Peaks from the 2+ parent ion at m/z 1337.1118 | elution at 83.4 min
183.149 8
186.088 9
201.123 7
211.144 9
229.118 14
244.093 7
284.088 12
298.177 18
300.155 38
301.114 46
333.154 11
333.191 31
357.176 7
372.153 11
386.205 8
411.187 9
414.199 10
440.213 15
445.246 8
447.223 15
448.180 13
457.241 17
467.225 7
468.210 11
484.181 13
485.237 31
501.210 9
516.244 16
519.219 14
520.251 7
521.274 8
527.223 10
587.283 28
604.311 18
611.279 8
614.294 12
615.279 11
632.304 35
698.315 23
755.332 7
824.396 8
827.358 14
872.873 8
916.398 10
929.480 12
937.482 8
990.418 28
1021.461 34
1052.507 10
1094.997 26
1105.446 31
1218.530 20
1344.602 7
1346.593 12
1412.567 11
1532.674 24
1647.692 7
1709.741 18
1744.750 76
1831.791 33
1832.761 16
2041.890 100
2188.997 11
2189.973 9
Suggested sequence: GQDLAFPLSPDWQIDYESYDWK
Certainty: 0.99
Mods: none
Share of listed intensity explained: 79%
Source protein: Elongation factor 1-gamma (PSYICH_LOCUS10838, A0A9P0D676)
Location: 371-392
Measured neutral mass: 2672.209 Da
Order not shown by the fragments: G1-Q2, P7-L8, Y19-D20, W21-K22
Assigned peaks:
* 2041.890 = y(16)
* 1744.750 = y(13)
* 301.114 = b(3)
* 300.155 = internal DLA
* 632.304 = b(6)
* 1021.461 = y(16)^2
* 1831.791 = y(14)
* 333.191 = y(2)
* 485.237 = b(5)
* 1105.446 = y(8)
* 990.418 = y(7)
* 1094.997 = y(17)^2
* 1532.674 = y(11)
* 698.315 = y(5)
* 1218.530 = y(9)
* 604.311 = a(6)
* 298.177 = internal PLS
* 457.241 = a(5)
* 447.223 = internal DLAF
* 229.118 = internal DL
* 827.358 = y(6)
* 929.480 = b(9)
* 1346.593 = y(10)
* 614.294 = b(6)-18
* 284.088 = b(3)-17
* 615.279 = b(6)-17
* 468.210 = b(5)-17
* 2188.997 = y(17)
* 527.223 = internal PDWQ
* 414.199 = b(4)
* 916.398 = y(14)^2
* 186.088 = b(2)
* 211.144 = internal PL
* 183.149 = internal PL-28
* 386.205 = a(4)
* 611.279 = y(4)
* 445.246 = internal FPLS
* 872.873 = y(13)^2
* 755.332 = internal PDWQID
* 467.225 = b(5)-18
* 357.176 = internal QDL
* 201.123 = internal LS
* 244.093 = internal QD
* 1647.692 = y(12)

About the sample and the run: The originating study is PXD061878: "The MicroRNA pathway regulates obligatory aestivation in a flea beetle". This sample is of Psylliodes chrysocephalus origin. The protein sample was treated with trypsin for digestion. Mass spectrometer Q Exactive, fragmentation HCD.